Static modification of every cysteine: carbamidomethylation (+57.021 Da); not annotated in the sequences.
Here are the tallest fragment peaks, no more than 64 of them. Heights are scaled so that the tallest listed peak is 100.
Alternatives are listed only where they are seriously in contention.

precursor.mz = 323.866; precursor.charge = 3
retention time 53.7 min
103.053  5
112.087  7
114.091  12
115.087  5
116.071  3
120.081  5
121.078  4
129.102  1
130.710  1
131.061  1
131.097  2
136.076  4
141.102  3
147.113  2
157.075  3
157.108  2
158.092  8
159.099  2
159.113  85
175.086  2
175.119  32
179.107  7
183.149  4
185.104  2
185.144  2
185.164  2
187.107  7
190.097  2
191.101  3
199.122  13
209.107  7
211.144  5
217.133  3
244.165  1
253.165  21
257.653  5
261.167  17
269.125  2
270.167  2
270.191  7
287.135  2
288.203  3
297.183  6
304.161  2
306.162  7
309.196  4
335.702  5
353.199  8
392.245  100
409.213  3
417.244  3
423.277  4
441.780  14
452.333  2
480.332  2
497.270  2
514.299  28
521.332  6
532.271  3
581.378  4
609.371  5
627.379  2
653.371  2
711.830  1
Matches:
1. SVLRPIER - 0.99
PTMs: none
Molecular formula: C42H76N14O12
Intensity explained: 62%
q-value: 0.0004
Source protein: Peptidase M6-like domain-containing protein (LOC112290453, A0A7I4AJ60)
Residues whose order the peaks leave open: none
Interpreted peaks:
- 392.245: y6++
- 159.113: a2+
- 175.119: y1+
- 514.299: y4+
- 441.780: y7++
- 158.092: y1-NH3+
- 270.191: int LR
- 187.107: b2+
- 112.087: imm. R-NH3
- 335.702: y5++
- 211.144: int PI
- 257.653: y4++
- 183.149: int PI-CO
- 417.244: y3+
- 304.161: y2+
- 480.332: int LRPI
- 497.270: y4-NH3+
- 287.135: y2-NH3+
- 157.108: y1-H2O+
- 653.371: y5-NH3+

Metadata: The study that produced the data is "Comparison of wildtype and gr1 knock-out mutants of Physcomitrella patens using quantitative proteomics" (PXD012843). Sample from Physcomitrium patens. 15N metabolic labelling of protonema, mill homogenisation, SDS extraction, FASP tryptic digestion; nanoLC C18 50 cm gradient on Q Exactive Plus, positive mode, top-12 HCD data-dependent acquisition. Sample conditions: material: protonema; treatment: low light; mixed genotypes: wild type background (plastid roGFP2 sensor line) and gr1 knockout. The digesting enzyme was trypsin. Which fragmentation method? HCD.